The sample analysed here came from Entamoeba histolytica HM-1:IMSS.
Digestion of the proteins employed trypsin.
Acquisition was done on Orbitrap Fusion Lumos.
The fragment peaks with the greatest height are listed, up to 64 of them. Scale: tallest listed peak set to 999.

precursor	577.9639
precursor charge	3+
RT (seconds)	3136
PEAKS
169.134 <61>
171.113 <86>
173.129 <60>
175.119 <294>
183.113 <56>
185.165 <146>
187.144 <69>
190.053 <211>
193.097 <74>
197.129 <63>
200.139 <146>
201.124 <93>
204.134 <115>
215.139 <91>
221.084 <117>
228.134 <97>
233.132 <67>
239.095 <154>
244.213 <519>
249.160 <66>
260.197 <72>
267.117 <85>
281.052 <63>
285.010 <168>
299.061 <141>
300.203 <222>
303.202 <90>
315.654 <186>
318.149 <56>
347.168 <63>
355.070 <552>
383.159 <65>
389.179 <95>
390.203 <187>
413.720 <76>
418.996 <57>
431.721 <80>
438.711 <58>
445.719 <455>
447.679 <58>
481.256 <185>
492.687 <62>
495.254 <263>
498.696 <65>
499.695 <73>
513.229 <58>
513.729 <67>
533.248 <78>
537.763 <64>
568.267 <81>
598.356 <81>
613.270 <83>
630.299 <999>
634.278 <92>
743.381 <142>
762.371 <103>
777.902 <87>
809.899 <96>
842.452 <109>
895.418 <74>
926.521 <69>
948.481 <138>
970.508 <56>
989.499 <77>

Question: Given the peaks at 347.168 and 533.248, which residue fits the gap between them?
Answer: The two peaks differ by 186.080; this matches tryptophan (W), residue mass 186.079.

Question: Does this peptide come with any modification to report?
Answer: Yes, namely oxidation on M4.

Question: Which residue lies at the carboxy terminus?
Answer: Arginine [R].

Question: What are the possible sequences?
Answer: IGLM(ox)HGHQVIPWGDR (99%)

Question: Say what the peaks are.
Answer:
- 171.113: b2
- 175.119: y1
- 315.654: y5++
- 318.149: internal GLM(ox)
- 347.168: y3
- 445.719: b8++
- 495.254: b9++
- 533.248: y4
- 613.270: y5-NH3
- 630.299: y5
- 743.381: y6
- 762.371: b7
- 777.902: y14-CH4SO++
- 809.899: y14++
- 842.452: y7
- 970.508: y8
- 989.499: b9

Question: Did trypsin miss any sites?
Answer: No missed sites.

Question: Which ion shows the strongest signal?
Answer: m/z 630.299: y5, the last 5 residues (PWGDR), charge 1+.

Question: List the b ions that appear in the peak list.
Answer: b2, b7, b8 and b9.

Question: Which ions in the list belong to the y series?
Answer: y1, y3, y4, y5, y6, y7, y8 and y14.